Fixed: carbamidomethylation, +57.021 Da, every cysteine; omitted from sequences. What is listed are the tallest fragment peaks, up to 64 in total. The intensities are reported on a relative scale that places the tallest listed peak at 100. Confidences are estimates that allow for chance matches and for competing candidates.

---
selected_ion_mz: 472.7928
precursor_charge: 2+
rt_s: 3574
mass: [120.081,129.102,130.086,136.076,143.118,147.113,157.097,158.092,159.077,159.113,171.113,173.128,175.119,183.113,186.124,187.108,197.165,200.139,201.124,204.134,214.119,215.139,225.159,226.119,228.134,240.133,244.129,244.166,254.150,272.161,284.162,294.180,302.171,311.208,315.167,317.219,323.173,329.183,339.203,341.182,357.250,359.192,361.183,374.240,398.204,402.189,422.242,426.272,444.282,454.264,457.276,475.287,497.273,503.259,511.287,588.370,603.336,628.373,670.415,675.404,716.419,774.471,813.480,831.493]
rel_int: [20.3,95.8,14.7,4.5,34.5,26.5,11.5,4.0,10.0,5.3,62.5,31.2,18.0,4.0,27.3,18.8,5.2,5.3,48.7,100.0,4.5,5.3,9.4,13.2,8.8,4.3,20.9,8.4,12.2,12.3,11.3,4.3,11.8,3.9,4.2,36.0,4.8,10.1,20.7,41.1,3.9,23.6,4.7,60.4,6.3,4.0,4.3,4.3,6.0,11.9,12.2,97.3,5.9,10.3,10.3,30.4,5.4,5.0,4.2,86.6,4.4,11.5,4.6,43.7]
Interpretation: LGVSITGLGK, confident
Molecular formula: C42H77N11O13
Mass error: +0.9 ppm
Intensity explained: 81%
Neutral mass: 943.571 Da
Order taken from the database: none
Fragment annotation: y1-H2O = 129.10, y1-NH3 = 130.09, a2 = 143.12, y1 = 147.11, int. GV = 157.10, int. TG = 159.08, b2 = 171.11, int. SI-CO = 173.13, int. SI-H2O = 183.11, y2-H2O = 186.12, y2-NH3 = 187.11, int. SI = 201.12, y2 = 204.13, int. IT = 215.14, int. GVS-H2O = 226.12, int. GLG = 228.13, int. GVS = 244.13, int. ITG-H2O = 254.15, int. ITG = 272.16, int. SIT-H2O = 284.16, int. SIT = 302.17, y3 = 317.22, int. TGLG = 329.18, b4-H2O = 339.20, int. SITG = 359.19, y4 = 374.24, y5-H2O = 457.28, y5 = 475.29, y6 = 588.37, y7 = 675.40, y8 = 774.47, y9-H2O = 813.48, y9 = 831.49

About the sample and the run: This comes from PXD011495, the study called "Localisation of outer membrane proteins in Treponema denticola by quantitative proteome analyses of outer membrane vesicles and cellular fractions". Sample species: Treponema denticola ATCC 35405. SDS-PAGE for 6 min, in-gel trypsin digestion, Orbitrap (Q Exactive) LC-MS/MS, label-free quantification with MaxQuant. The peptides come from proteins digested with trypsin. Tandem mass spectra were obtained on Q Exactive.